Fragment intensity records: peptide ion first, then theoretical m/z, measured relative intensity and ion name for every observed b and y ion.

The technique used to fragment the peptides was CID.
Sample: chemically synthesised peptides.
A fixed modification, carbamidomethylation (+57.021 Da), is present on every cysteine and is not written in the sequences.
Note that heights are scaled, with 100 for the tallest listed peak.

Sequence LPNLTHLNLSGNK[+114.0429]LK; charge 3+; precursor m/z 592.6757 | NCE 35
211.144[8] <b2+>
260.197[8] <y2+>
325.187[8] <b3+>
338.692[8] <b6++>
380.719[12] <y6++>
395.235[4] <b7++>
438.271[21] <b4+>
452.256[46] <b8++>
494.283[25] <y8++>
502.335[12] <y3+>
508.798[21] <b9++>
539.319[17] <b5+>
550.825[17] <y9++>
552.314[87] <b10++>
580.825[75] <b11++>
616.378[8] <y4+>
619.354[8] <y10++>
637.846[8] <b12++>
669.878[38] <y11++>
673.399[42] <y5+>
676.378[29] <b6+>
726.420[29] <y12++>
758.915[21] <b13++>
760.431[71] <y6+>
783.442[100] <y13++>
789.462[8] <b7+>
815.457[50] <b14++>
831.968[79] <y14++>
873.515[21] <y7+>
903.505[8] <b8+>
987.558[12] <y8+>

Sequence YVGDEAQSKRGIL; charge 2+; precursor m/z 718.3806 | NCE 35
245.186[2] <y2+>
263.139[11] <b2+>
302.207[2] <y3+>
320.160[2] <b3+>
401.251[5] <y7++>
435.187[17] <b4+>
436.769[12] <y8++>
458.309[21] <y4+>
489.730[2] <b9++>
501.291[47] <y9++>
558.804[11] <y10++>
564.230[6] <b5+>
567.781[12] <b10++>
586.404[17] <y5+>
587.315[100] <y11++>
596.291[7] <b11++>
635.267[12] <b6+>
636.849[37] <y12++>
652.833[46] <b12++>
673.436[34] <y6+>
763.326[6] <b7+>
801.494[25] <y7+>
850.358[3] <b8+>
872.531[47] <y8+>
978.453[4] <b9+>
1001.574[40] <y9+>
1116.601[4] <y10+>
1134.554[2] <b10+>
1173.622[47] <y11+>

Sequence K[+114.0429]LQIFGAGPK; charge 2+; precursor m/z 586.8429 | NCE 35
215.126[2] <y5++>
244.166[4] <y2+>
288.661[2] <y6++>
301.187[9] <y3+>
356.229[39] <b2+>
372.224[3] <y4+>
372.724[2] <b5++>
401.235[4] <b6++>
409.232[1] <y8++>
429.246[23] <y5+>
465.774[2] <y9++>
484.288[25] <b3+>
513.790[6] <b9++>
576.314[36] <y6+>
597.372[11] <b4+>
689.398[44] <y7+>
744.440[13] <b5+>
801.462[8] <b6+>
817.457[100] <y8+>
872.499[9] <b7+>
929.520[7] <b8+>
930.541[13] <y9+>
1026.573[2] <b9+>

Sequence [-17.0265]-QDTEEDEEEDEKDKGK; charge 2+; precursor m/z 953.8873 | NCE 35
328.114[10] <b3+>
332.229[24] <y3+>
447.256[20] <y4+>
457.157[19] <b4+>
474.735[5] <y8++>
539.257[2] <y9++>
575.351[26] <y5+>
586.199[27] <b5+>
603.778[21] <y10++>
661.291[23] <y11++>
701.226[18] <b6+>
704.394[69] <y6+>
725.813[29] <y12++>
730.763[2] <b12++>
790.334[9] <y13++>
819.421[44] <y7+>
830.269[18] <b7+>
840.858[100] <y14++>
880.834[23] <b15++>
959.311[8] <b8+>
1077.506[44] <y9+>
1088.354[5] <b9+>
1203.381[1] <b10+>
1206.548[50] <y10+>
1321.575[35] <y11+>
1332.423[2] <b11+>
1450.618[7] <y12+>
1575.545[62] <b13+>
1703.640[23] <b14+>
1760.662[3] <b15+>

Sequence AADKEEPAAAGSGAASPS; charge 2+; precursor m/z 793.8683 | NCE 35
258.108[7] <b3+>
290.135[12] <y3+>
361.172[4] <y4+>
386.203[8] <b4+>
432.209[15] <y5+>
489.230[7] <y6+>
506.241[1] <b11++>
549.757[1] <b12++>
576.262[5] <y7+>
613.786[7] <b14++>
633.284[48] <y8+>
644.289[100] <b6+>
649.305[19] <b15++>
665.318[12] <y15++>
692.821[83] <b16++>
704.321[64] <y9+>
722.831[13] <y16++>
741.341[41] <b7+>
758.350[17] <y17++>
775.358[62] <y10+>
812.378[25] <b8+>
846.395[2] <y11+>
883.416[63] <b9+>
943.448[95] <y12+>
954.453[83] <b10+>
1011.474[7] <b11+>
1072.491[2] <y13+>
1098.506[6] <b12+>
1155.528[16] <b13+>
1201.533[7] <y14+>
1226.565[24] <b14+>
1297.602[41] <b15+>
1384.634[85] <b16+>

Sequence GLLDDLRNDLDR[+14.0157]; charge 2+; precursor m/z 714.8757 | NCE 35
284.197[2] <b3+>
304.162[2] <y2+>
399.224[3] <b4+>
401.712[4] <y6++>
417.246[40] <y3+>
449.243[5] <b8++>
458.254[91] <y7++>
506.757[4] <b9++>
514.251[3] <b5+>
515.767[48] <y8++>
532.273[3] <y4+>
563.299[3] <b10++>
573.281[10] <y9++>
620.812[8] <b11++>
627.335[5] <b6+>
629.823[9] <y10++>
646.315[14] <y5+>
686.365[100] <y11++>
783.436[5] <b7+>
802.417[2] <y6+>
897.479[3] <b8+>
915.501[3] <y7+>
1012.506[56] <b9+>
1030.528[3] <y8+>
1125.590[6] <b10+>
1240.617[67] <b11+>
1258.639[4] <y10+>

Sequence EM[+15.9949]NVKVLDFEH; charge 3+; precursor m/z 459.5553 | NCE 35
156.077[12] <y1+>
274.111[7] <y4++>
277.085[3] <b2+>
285.119[5] <y2+>
330.653[18] <y5++>
359.184[3] <b6++>
380.187[23] <y6++>
391.128[7] <b3+>
415.726[10] <b7++>
432.188[42] <y3+>
444.235[100] <y7++>
473.239[10] <b8++>
490.197[2] <b4+>
493.769[3] <y8++>
546.773[3] <b9++>
547.215[98] <y4+>
550.790[27] <y9++>
611.295[10] <b10++>
618.292[3] <b5+>
624.308[3] <y10++>
660.299[53] <y5+>
759.367[5] <y6+>

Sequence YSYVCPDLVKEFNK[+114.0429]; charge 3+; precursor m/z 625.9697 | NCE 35
251.103[9] <b2+>
261.156[5] <y1+>
375.199[3] <y2+>
414.166[3] <b3+>
496.282[2] <y7++>
513.234[4] <b4+>
522.267[2] <y3+>
602.322[9] <y9++>
651.310[2] <y4+>
673.265[7] <b5+>
677.821[2] <b11++>
682.337[47] <y10++>
731.872[22] <y11++>
751.355[1] <b12++>
779.405[5] <y5+>
808.377[4] <b13++>
813.403[100] <y12++>
856.919[15] <y13++>
878.473[2] <y6+>
885.345[2] <b7+>
998.429[1] <b8+>
1203.637[4] <y9+>

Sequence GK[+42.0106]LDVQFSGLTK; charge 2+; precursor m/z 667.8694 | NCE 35
228.134[32] <b2+>
248.160[9] <y2+>
326.687[3] <y6++>
341.218[30] <b3+>
342.190[2] <b6++>
361.245[5] <y3+>
390.716[1] <y7++>
418.266[19] <y4+>
440.250[2] <y8++>
456.245[11] <b4+>
459.240[4] <b8++>
487.751[2] <b9++>
505.298[27] <y5+>
544.293[2] <b10++>
554.306[6] <y10++>
555.314[36] <b5+>
594.817[4] <b11++>
639.359[24] <y11++>
652.366[41] <y6+>
683.372[13] <b6+>
780.425[59] <y7+>
830.441[17] <b7+>
879.493[24] <y8+>
917.473[14] <b8+>
974.494[4] <b9+>
994.520[100] <y9+>
1087.578[16] <b10+>
1107.604[90] <y10+>
1188.626[20] <b11+>

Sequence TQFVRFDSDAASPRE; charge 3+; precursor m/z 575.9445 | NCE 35
230.114[20] <b2+>
316.679[1] <b5++>
377.182[5] <b3+>
390.214[1] <b6++>
401.214[16] <y3+>
416.693[1] <y8++>
447.727[8] <b7++>
474.207[2] <y9++>
476.250[3] <b4+>
488.246[39] <y4+>
491.243[6] <b8++>
547.741[7] <y10++>
548.757[28] <b9++>
559.283[45] <y5+>
584.275[7] <b10++>
619.794[26] <b11++>
625.792[8] <y11++>
630.321[13] <y6+>
632.352[5] <b5+>
663.310[11] <b12++>
675.326[26] <y12++>
745.348[6] <y7+>
748.860[100] <y13++>
779.420[1] <b6+>
789.887[2] <b14++>
812.889[2] <y14++>
832.380[5] <y8+>
894.447[2] <b7+>
981.479[2] <b8+>
1096.506[2] <b9+>

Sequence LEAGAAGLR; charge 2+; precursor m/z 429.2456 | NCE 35
175.119[1] <y1+>
243.134[52] <b2+>
244.153[5] <y5++>
288.203[1] <y2+>
308.182[2] <y7++>
314.171[11] <b3+>
345.224[10] <y3+>
371.193[2] <b4+>
372.704[1] <y8++>
416.262[15] <y4+>
442.230[4] <b5+>
487.299[4] <y5+>
513.267[5] <b6+>
544.320[20] <y6+>
615.357[100] <y7+>
683.372[1] <b8+>
744.400[4] <y8+>

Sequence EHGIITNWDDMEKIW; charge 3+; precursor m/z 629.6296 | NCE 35
205.097[8] <y1+>
318.181[2] <y2+>
353.683[1] <y5++>
411.197[1] <y6++>
446.276[4] <y3+>
468.710[2] <y7++>
476.238[4] <b8++>
533.751[14] <b9++>
550.298[4] <b5+>
561.750[4] <y8++>
575.319[8] <y4+>
591.265[11] <b10++>
618.771[2] <y9++>
651.346[2] <b6+>
656.785[3] <b11++>
669.295[2] <y10++>
706.359[5] <y5+>
721.306[4] <b12++>
765.389[5] <b7+>
782.379[3] <y12++>
785.354[16] <b13++>
810.890[2] <y13++>
821.386[16] <y6+>
841.896[100] <b14++>
879.419[3] <y14++>
936.413[6] <y7+>
951.468[1] <b8+>

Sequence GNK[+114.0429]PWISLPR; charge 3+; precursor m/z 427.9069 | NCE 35
172.072[1] <b2+>
236.648[9] <y4++>
256.135[1] <b4++>
272.172[21] <y2+>
293.190[17] <y5++>
349.174[15] <b5++>
385.256[12] <y3+>
386.229[3] <y6++>
405.716[67] <b6++>
414.210[9] <b3+>
434.756[6] <y7++>
449.233[11] <b7++>
472.288[100] <y4+>
505.775[10] <b8++>
511.262[2] <b4+>
555.825[6] <y8++>
585.372[11] <y5+>
612.846[1] <y9++>
697.342[17] <b5+>
810.426[5] <b6+>